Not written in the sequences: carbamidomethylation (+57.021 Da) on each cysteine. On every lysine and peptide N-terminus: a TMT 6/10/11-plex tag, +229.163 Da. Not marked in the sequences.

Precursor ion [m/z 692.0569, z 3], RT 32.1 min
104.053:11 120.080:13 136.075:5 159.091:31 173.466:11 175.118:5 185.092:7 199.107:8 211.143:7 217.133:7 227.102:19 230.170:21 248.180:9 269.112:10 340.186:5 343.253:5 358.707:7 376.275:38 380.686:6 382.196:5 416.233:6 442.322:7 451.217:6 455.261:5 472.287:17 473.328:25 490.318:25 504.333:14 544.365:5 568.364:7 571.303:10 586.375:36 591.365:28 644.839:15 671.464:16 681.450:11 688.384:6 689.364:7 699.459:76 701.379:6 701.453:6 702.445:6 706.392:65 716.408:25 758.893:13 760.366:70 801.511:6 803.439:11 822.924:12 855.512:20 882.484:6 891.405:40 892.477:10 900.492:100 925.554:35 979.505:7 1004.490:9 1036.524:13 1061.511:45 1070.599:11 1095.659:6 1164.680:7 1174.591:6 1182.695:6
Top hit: LVGSIPELGSWN(+0.98)TNK [almost certain, 99%]
Modifications: deamidation on N12; Mass error: -1.1 ppm; Intensity explained: 43%; Backbone bonds with an ion: 12 of 14; Source protein: Glucoamylase (CTHT_0002240, G0RZA2); Location: 583-597; Stretches of unproven order: G3-S4, P6-E7
Assignments:
ion	m/z
imm W	159.091
tag ion	230.170
int. IPE	340.186
b1	343.253
y1	376.275
b2	442.322
y2	490.318
b4-H2O	568.364
b4	586.375
y3	591.365
a5	671.464
b5-H2O	681.450
y4-H2O	688.384
y4-NH3	689.364
b5	699.459
y4	706.392
y5	892.477
b7	925.554
y6	979.505
y7	1036.524
b9	1095.659
b10-H2O	1164.680
b10	1182.695

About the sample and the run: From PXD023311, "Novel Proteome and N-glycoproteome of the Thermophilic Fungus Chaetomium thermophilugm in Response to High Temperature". The sample comes from Thermochaetoides thermophila. Conditions of this sample: strain: CGMCC 3.17990; material: mycelium; medium: CCM medium; time: 3 days growth; temperature: 30, 50 and 55 °C mixed in one TMT set; fraction: 10. The sample was digested using trypsin. How were the spectra acquired? On Q Exactive Plus, using HCD.